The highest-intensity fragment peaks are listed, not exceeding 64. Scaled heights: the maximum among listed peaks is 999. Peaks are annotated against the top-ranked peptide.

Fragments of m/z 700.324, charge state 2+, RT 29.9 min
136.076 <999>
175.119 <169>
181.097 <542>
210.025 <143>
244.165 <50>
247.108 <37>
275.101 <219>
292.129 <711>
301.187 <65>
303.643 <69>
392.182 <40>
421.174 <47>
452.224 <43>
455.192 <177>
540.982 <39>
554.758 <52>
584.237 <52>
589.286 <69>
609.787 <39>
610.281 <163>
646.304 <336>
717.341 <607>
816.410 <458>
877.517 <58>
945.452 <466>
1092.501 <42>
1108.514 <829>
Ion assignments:
175.119 → y1 +R
452.224 → y3 +NY
589.286 → y4 +H
646.304 → y5 +G
717.341 → y6 +A
816.410 → y7 +V
945.452 → y8 +E
1108.514 → y9 +Y
554.758 → y9++
292.129 → b2 +YQ
455.192 → b3 +Y
584.237 → b4 +E
609.787 → y10-H2O++
610.281 → y10-NH3++
275.101 → b2-NH3
392.182 → internal-YEV
421.174 → internal-QYE
136.076 → imm(Y)
Candidate: YQYEVAGHNYR
Posterior probability: 99%
Modified residues: none
Elemental formula: C63H86N18O19
Theoretical neutral mass: 1398.6317 Da
Bonds covered: 8 of 10
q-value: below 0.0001
Source protein: Aminotransferase (RAM_01055, A0A9R0NQF5)
Stretches of unproven order: Y1-Q2, N9-Y10

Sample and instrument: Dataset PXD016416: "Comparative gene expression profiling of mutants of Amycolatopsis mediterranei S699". Sample source (organism): Amycolatopsis mediterranei S699. Experimental condition: material: cells. The digesting enzyme was trypsin. MS instrument: Q Exactive.